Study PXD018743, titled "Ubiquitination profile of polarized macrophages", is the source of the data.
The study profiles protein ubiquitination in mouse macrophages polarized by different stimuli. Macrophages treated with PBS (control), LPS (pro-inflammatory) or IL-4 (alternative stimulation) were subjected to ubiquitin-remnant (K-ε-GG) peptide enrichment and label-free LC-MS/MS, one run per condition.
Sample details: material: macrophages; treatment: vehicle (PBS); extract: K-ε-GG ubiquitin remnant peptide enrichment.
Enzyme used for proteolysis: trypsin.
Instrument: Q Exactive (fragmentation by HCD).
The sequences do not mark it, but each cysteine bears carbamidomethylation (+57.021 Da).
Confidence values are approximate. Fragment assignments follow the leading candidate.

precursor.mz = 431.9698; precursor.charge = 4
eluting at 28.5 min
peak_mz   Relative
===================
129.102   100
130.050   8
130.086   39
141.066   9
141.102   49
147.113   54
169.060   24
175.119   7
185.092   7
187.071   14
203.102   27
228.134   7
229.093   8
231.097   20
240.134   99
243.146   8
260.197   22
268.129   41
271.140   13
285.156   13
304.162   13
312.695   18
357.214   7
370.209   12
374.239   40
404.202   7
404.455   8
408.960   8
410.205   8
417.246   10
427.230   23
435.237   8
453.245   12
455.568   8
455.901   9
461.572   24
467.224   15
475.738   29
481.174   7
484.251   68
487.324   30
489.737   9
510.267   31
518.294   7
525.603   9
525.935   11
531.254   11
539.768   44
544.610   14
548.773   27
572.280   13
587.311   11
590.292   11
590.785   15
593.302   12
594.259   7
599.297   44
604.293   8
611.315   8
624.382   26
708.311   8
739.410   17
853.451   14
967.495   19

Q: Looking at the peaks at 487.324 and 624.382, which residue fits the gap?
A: The match is histidine (H): gap 137.058, residue mass 137.059.

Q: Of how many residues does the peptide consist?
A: 14 residues in total.

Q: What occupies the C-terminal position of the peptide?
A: That is lysine (K).

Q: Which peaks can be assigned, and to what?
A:
129.102	y1-H2O+
130.086	y1-NH3+
147.113	y1+
169.060	b2-H2O+
187.071	b2+
203.102	int. TE-CO
228.134	int. IN
229.093	int. NN
231.097	int. TE
260.197	y2+
268.129	b3-H2O+
285.156	y7+++
312.695	y5++
357.214	y3-NH3+
370.209	y6++
374.239	y3+
427.230	y7++
475.738	y8-NH3++
484.251	y8++
487.324	y4+
510.267	b4-H2O+
539.768	y9-H2O++
548.773	y9++
590.292	y10-H2O++
590.785	y10-NH3++
599.297	y10++
611.315	b5-H2O+
624.382	y5+
739.410	y6+
853.451	y7+
967.495	y8+

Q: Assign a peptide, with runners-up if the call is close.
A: EGVK[+114.0429]TENNDHINLK
ID confidence: 0.99